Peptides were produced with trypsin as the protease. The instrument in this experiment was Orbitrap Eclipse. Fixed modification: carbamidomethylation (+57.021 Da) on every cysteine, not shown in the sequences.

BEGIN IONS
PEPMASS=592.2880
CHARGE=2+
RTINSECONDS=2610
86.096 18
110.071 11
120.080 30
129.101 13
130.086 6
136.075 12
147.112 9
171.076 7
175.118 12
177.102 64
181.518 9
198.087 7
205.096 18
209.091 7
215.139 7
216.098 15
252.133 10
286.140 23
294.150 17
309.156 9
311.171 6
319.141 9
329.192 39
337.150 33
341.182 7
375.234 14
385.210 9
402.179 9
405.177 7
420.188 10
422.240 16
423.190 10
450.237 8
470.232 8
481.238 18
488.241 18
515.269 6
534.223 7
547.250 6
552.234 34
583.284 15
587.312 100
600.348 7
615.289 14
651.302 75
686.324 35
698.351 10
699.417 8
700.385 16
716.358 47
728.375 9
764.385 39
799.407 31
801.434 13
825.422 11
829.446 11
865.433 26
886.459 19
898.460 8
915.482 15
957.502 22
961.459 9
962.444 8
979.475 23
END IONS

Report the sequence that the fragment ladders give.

The precursor appears at m/z 592.2880 with charge 2+; its neutral mass is 1182.561 Da.

Reading the y ions from the C-terminus, with water plus a proton (19.018) as the start:
y1 147.112: +128.094 = K
y2 294.150: +147.038 = M(+15.99)
y3 423.190: +129.040 = E
y4 552.234: +129.044 = E
y5 651.302: +99.068 = V
y6 764.385: +113.083 = L/I
y7 865.433: +101.048 = T
y8 979.475: +114.042 = N
Subtract the last y ion from the whole peptide (MH+): 204.09 = a gap (could be F + G, in either order)

b ladder, read from the N-terminal end, beginning with a proton (1.007):
b2 205.096: +204.089 = a gap (could be F + G, in either order)
b3 319.141: +114.045 = N
b4 420.188: +101.047 = T

These singly charged ions give only part of the sequence: (204.089 Da)NTLVEEM[Oxidation]K. L = Leu or Ile.

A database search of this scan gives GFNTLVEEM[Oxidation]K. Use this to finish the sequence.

204.089 Da is GF, whose residues add up to 204.090.
Whole peptide: calculated 1182.559 Da, measured 1182.561.

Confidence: 0.99
Fragment matches: y5 at 651.302; a2 at 177.102; y6 at 764.385; y4 at 552.234; F immonium at 120.080; y7 at 865.433; y8 at 979.475; y8-H2O 2+ at 481.238; L/I immonium at 86.096; b2 at 205.096; y2 at 294.150; y6-CH4SO at 700.385; y8-CH4SO at 915.482; internal-NT at 216.098; p-H2O 2+ at 583.284; y7-CH4SO at 801.434; y1-H2O at 129.101; b4 at 420.188; y3 at 423.190; b4-H2O at 402.179; y1 at 147.112; b3 at 319.141; y8-H2O at 961.459; y8-NH3 at 962.444; internal-TL at 215.139; y4-H2O at 534.223; y3-H2O at 405.177; internal-NT-H2O at 198.087; y1-NH3 at 130.086
Probable second peptide in the scan: EPAGLEPDSLR, 2+, precursor 592.30. Ions: y1 at 175.118; y3 at 375.234; y5 at 587.312; y6 at 716.358; y7 at 829.446; y8 at 886.459; y9 at 957.502